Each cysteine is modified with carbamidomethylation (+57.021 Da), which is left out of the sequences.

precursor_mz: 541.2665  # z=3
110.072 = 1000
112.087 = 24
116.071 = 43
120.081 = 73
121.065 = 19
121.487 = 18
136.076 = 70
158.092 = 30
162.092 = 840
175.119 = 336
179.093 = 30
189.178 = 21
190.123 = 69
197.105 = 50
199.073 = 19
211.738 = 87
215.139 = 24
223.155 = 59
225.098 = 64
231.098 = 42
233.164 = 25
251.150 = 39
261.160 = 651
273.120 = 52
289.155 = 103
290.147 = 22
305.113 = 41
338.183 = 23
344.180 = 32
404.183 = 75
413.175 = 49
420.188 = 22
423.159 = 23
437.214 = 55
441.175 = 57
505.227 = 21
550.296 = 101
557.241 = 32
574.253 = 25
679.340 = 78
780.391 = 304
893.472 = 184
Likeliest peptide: (+26.02)-VYDTSHLTELFDR
Estimated probability: 90%
Explained intensity: 73%
Bond coverage: 10 of 12
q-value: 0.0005
Protein's organism: Cupriavidus necator
Order not shown by the fragments: V1-Y2, S5-H6
Explained peaks: 110.072 [immonium H], 112.087 [immonium R-NH3], 120.081 [immonium F], 136.076 [immonium Y], 158.092 [y1-NH3], 175.119 [y1], 197.105 [int SH-CO], 215.139 [int LT], 223.155 [int HL-CO], 225.098 [int SH], 231.098 [int TE], 251.150 [int HL], 261.160 [a2], 273.120 [y2-NH3], 289.155 [b2], 290.147 [y2], 338.183 [int SHL], 344.180 [int LTE], 404.183 [b3], 420.188 [y3-NH3], 437.214 [y3], 441.175 [int DTSH], 505.227 [b4], 550.296 [y4], 574.253 [b5-H2O], 679.340 [y5], 780.391 [y6], 893.472 [y7]

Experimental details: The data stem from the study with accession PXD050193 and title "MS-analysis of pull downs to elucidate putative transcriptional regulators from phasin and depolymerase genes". The sample derives from Cupriavidus necator H16. Conditions of this sample: strain: Re2058/pCB113 (derived from H16); material: promoter pull-down eluate from crude protein extract; medium: mineral salts medium with canola oil and urea; treatment: promoter DNA pull-down. Digestion enzyme: trypsin. Instrument of acquisition: Q Exactive HF. Multiply charged fragments may be listed at their singly charged m/z, since the data were charge-deconvoluted.